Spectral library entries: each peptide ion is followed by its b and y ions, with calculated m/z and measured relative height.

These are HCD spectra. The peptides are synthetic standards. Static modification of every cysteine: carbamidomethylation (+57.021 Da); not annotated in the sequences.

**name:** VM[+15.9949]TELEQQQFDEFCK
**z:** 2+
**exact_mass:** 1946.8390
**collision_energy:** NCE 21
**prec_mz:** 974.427
m/z	相対強度	帰属
147.113	0.300	y1
247.111	0.820	b2
307.143	0.690	y2
348.159	0.290	b3
454.212	0.690	y3
477.201	0.720	b4
583.254	0.430	y4
590.285	0.470	b5
698.281	0.670	y5
719.328	0.650	b6
736.330	0.100	y11 2+
800.851	0.030	y12 2+
845.350	0.810	y6
847.387	0.460	b7
851.375	0.660	y13 2+
924.893	0.300	y14 2+
973.408	0.800	y7
1101.467	0.760	y8
1103.504	0.440	b9
1229.526	0.910	y9
1250.572	0.320	b10
1358.568	1.000	y10
1365.599	0.210	b11
1471.652	0.720	y11
1494.642	0.300	b12
1600.695	0.220	y12
1641.710	0.250	b13
1701.742	0.780	y13
1801.741	0.160	b14

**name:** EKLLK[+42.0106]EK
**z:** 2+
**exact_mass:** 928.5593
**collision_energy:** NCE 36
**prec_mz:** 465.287
m/z	相対強度	帰属
147.113	0.540	y1
258.145	0.440	b2
276.155	0.320	y2
371.229	0.100	b3
400.766	0.060	y6 2+
446.261	1.000	y3
559.345	0.790	y4
672.429	0.780	y5

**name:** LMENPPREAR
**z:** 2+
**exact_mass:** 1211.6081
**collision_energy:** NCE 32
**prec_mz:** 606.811
m/z	相対強度	帰属
175.119	0.680	y1
245.132	0.260	b2
246.156	1.000	y2
363.206	0.520	y6 2+
374.174	0.140	b3
420.228	0.500	y7 2+
484.237	0.080	b8 2+
484.749	0.230	y8 2+
488.217	0.080	b4
550.269	0.190	y9 2+
725.405	0.100	y6
838.424	0.090	b7
839.448	0.090	y7
967.467	0.680	b8
1038.504	0.150	b9

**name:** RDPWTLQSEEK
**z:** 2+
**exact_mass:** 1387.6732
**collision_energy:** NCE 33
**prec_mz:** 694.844
m/z	相対強度	帰属
147.113	0.516	y1
272.135	1.000	b2
276.155	0.484	y2
385.203	0.065	b6 2+
405.198	0.097	y3
492.230	0.387	y4
492.749	0.065	b8 2+
555.267	0.226	b4
620.289	0.161	y5
656.315	0.355	b5
733.373	0.129	y6
769.399	0.387	b6
834.420	0.129	y7
897.458	0.419	b7
984.490	0.161	b8
1113.532	0.484	b9
1117.552	0.323	y9
1242.575	0.355	b10

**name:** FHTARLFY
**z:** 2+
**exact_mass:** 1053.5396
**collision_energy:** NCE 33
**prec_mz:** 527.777
m/z	相対強度	帰属
182.081	0.340	y1
285.135	0.580	b2
307.164	0.030	b5 2+
329.150	0.050	y2
363.706	0.080	b6 2+
386.182	0.030	b3
437.240	0.060	b7 2+
454.243	0.350	y7 2+
598.335	0.020	y4
613.320	0.020	b5
669.372	0.210	y5
726.405	0.060	b6
770.420	1.000	y6
873.473	0.040	b7
907.478	0.040	y7

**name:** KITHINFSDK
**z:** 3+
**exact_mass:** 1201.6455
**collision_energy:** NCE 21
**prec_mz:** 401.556
m/z	相対強度	帰属
147.113	0.290	y1
240.650	0.120	b4 2+
242.186	0.020	b2
297.192	0.090	b5 2+
305.645	0.010	y5 2+
343.234	0.020	b3
349.172	0.130	y3
354.214	0.130	b6 2+
362.187	0.250	y6 2+
427.748	0.060	b7 2+
430.717	0.350	y7 2+
471.264	0.050	b8 2+
480.293	0.560	b4
481.241	0.690	y8 2+
496.240	0.300	y4
528.777	0.390	b9 2+
537.783	1.000	y9 2+
593.377	0.030	b5
610.283	0.640	y5
707.420	0.020	b6
723.367	0.150	y6
860.426	0.040	y7

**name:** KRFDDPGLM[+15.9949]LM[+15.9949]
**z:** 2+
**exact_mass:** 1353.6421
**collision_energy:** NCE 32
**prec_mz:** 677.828
m/z	相対強度	帰属
166.053	0.460	y1
279.137	0.370	y2
285.203	0.020	b2
408.704	0.030	b7 2+
426.173	0.100	y3
465.246	0.160	b8 2+
538.763	0.290	b9 2+
539.257	0.120	y4
547.299	0.150	b4
595.305	0.050	b10 2+
662.326	1.000	b5
693.331	0.180	y6
759.378	0.020	b6
816.400	0.110	b7
929.484	0.250	b8
1076.519	0.160	b9
1189.603	0.030	b10

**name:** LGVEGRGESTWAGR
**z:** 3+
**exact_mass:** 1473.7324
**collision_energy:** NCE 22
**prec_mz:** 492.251
m/z	相対強度	帰属
171.113	0.095	b2
232.140	0.021	y2
245.132	0.021	y4 2+
270.181	0.042	b3
295.656	0.011	y5 2+
303.178	0.053	y3
399.224	0.032	b4
399.709	0.021	b8 2+
489.257	0.084	y4
493.749	0.011	b10 2+
538.765	0.211	y10 2+
590.305	0.021	y5
603.286	0.547	y11 2+
652.821	0.432	y12 2+
677.337	0.032	y6
681.331	1.000	y13 2+
798.410	0.011	b8
986.490	0.021	b10

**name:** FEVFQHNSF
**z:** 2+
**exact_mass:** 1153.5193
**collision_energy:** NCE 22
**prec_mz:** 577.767
m/z	相対強度	帰属
166.086	0.200	y1
253.118	0.090	y2
277.118	1.000	b2
367.161	0.020	y3
376.187	0.240	b3
439.711	0.110	y7 2+
451.711	0.030	b7 2+
495.227	0.230	b8 2+
504.220	0.150	y4
523.255	0.020	b4
632.279	0.120	y5
651.314	0.020	b5
779.347	0.530	y6
788.373	0.030	b6
878.416	0.840	y7
902.416	0.060	b7
989.448	0.120	b8
1007.458	0.120	y8

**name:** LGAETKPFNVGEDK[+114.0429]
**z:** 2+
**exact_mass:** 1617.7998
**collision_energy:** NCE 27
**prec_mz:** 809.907
m/z	相対強度	帰属
171.113	0.130	b2
242.150	0.130	b3
261.156	0.790	y1
371.193	0.190	b4
376.183	0.620	y2
472.240	0.160	b5
562.247	0.470	y4
600.335	0.320	b6
661.315	0.360	y5
689.336	0.160	y11 2+
724.854	0.230	y12 2+
753.365	0.650	y13 2+
775.358	0.140	y6
958.499	0.190	b9
1019.479	1.000	y8
1057.568	0.430	b10
1114.589	0.220	b11
1147.574	0.180	y9
1243.632	0.300	b12
1248.622	0.270	y10
1358.659	0.440	b13
1377.664	0.180	y11

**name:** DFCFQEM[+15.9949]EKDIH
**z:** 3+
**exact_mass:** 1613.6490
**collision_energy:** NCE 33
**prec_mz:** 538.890
m/z	相対強度	帰属
156.077	1.000	y1
263.103	0.090	b2
269.161	0.290	y2
384.188	0.050	y3
394.684	0.020	y6 2+
423.133	0.050	b3
459.205	0.030	y7 2+
512.283	0.040	y4
523.235	0.070	y8 2+
596.769	0.170	y9 2+
641.325	0.030	y5
676.784	0.140	y10 2+
788.361	0.030	y6
917.403	0.040	y7
1045.462	0.010	y8

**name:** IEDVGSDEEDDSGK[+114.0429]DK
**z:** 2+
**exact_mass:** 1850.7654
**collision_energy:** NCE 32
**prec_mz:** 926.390
m/z	相対強度	帰属
243.134	0.390	b2
262.140	0.100	y2
358.161	1.000	b3
457.229	0.060	b4
504.278	0.080	y3
561.299	0.190	y4
648.331	0.350	y5
669.768	0.040	y11 2+
698.279	0.100	y12 2+
716.310	0.050	b7
747.813	0.080	y13 2+
763.358	0.210	y6
805.327	0.040	y14 2+
878.385	0.280	y7
1007.428	0.280	y8
1136.470	0.280	y9
1251.497	0.260	y10
1338.529	0.300	y11
1395.551	0.870	y12
1494.619	0.070	y13
1609.646	0.130	y14

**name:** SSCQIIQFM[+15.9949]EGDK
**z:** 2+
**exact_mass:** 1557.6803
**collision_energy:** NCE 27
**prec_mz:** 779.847
m/z	相対強度	帰属
147.113	0.040	y1
175.071	0.020	b2
262.140	0.020	y2
319.161	0.070	y3
335.102	0.100	b3
448.204	0.080	y4
463.161	0.320	b4
576.245	0.410	b5
595.239	0.160	y5
612.800	0.010	y10 2+
689.329	0.090	b6
692.815	0.200	y11 2+
736.331	0.010	y12 2+
742.308	0.370	y6
817.387	0.040	b7
870.366	0.570	y7
964.456	0.040	b8
983.450	1.000	y8
1096.534	0.340	y9
1224.593	0.150	y10